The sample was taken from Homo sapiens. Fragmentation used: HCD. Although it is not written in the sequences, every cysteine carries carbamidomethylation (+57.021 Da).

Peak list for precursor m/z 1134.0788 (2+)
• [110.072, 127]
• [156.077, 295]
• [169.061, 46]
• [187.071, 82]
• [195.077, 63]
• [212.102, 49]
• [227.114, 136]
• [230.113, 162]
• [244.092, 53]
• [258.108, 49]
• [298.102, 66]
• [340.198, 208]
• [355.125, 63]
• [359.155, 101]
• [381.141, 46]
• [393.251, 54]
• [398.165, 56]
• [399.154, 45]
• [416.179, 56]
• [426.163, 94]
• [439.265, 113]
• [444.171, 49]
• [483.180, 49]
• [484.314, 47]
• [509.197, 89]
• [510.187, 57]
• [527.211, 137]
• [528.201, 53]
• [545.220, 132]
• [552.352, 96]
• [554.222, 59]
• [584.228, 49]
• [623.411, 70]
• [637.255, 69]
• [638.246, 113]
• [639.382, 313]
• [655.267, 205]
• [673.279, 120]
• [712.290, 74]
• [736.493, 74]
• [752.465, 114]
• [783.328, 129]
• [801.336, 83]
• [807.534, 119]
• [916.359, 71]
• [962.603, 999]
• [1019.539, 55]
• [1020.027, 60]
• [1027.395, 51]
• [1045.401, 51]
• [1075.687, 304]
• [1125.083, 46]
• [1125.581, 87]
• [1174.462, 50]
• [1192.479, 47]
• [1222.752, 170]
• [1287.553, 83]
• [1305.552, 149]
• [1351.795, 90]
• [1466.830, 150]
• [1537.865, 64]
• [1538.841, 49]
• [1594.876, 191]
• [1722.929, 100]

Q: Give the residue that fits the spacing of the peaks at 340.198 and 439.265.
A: Gap: 99.067 | Match: valine (V) | Residue mass: 99.068

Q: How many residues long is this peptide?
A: Residue count: 22.

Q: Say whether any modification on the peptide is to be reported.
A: Negative.

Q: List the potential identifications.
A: TQEGEGAGADEFLPLLSLVLAH (0.99)

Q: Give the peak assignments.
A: immonium H (110.07); y1+ (156.08); EG-H2O internal (169.06); EG internal (187.07); b2-H2O+ (212.10); y2+ (227.11); b2+ (230.11); GEG internal (244.09); QE internal (258.11); y3+ (340.20); b3+ (359.16); b4-H2O+ (398.17); b4-NH3+ (399.15); b4+ (416.18); y4+ (439.27); QEGE internal (444.17); b5-H2O+ (527.21); b5+ (545.22); y5+ (552.35); b6-H2O+ (584.23); PLLSLV internal (623.41); y6+ (639.38); b7-H2O+ (655.27); b7+ (673.28); b8-H2O+ (712.29); y7+ (752.47); b9-H2O+ (783.33); b9+ (801.34); b10+ (916.36); y9+ (962.60); b11-H2O+ (1027.40); b11+ (1045.40); y10+ (1075.69); precursor-H2O++ (1125.08); precursor-H2O++ isotope (1125.58); b12-H2O+ (1174.46); b12+ (1192.48); y11+ (1222.75); b13-H2O+ (1287.55); b13+ (1305.55); y12+ (1351.80); y13+ (1466.83); y14+ (1537.87); y15+ (1594.88); y17+ (1722.93)

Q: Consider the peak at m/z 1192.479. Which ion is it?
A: The ion b12+ gives the peak at m/z 1192.479; it corresponds to the first 12 residues (TQEGEGAGADEF), charge 1+.